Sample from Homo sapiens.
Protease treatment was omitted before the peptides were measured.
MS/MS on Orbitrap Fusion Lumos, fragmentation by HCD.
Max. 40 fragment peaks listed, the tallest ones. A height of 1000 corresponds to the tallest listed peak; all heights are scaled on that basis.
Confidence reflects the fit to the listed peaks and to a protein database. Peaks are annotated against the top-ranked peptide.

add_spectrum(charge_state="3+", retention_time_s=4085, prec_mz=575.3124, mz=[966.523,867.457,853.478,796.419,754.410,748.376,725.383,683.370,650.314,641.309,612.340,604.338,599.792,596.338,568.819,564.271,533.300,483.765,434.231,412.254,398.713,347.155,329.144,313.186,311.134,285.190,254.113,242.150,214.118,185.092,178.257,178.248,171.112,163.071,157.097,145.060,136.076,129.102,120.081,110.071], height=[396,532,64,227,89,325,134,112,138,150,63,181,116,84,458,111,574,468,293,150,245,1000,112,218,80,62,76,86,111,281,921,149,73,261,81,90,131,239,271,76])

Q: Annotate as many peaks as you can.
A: y2-18 = 145.060, a2 = 157.097, y2 = 163.071, int. AV = 171.112, b2 = 185.092, int. AAA = 214.118, int. AAV = 242.150, b3-18 = 254.113, int. SKP = 313.186, y4-18 = 329.144, y4 = 347.155, b8^2 = 398.713, int. SKPV = 412.254, b9^2 = 434.231, b10^2 = 483.765, b11^2 = 533.300, b12^2 = 568.819, b6 = 596.338, b13^2 = 604.338, b7 = 725.383, b8 = 796.419, b9 = 867.457, b10 = 966.523

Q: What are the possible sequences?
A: (ac)-AASKPVEAAVVAAAVPSSG
Confidence: very high

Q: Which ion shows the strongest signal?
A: Assignment for m/z 347.155: y4, i.e. the last 4 residues (PSSG), charge 1+.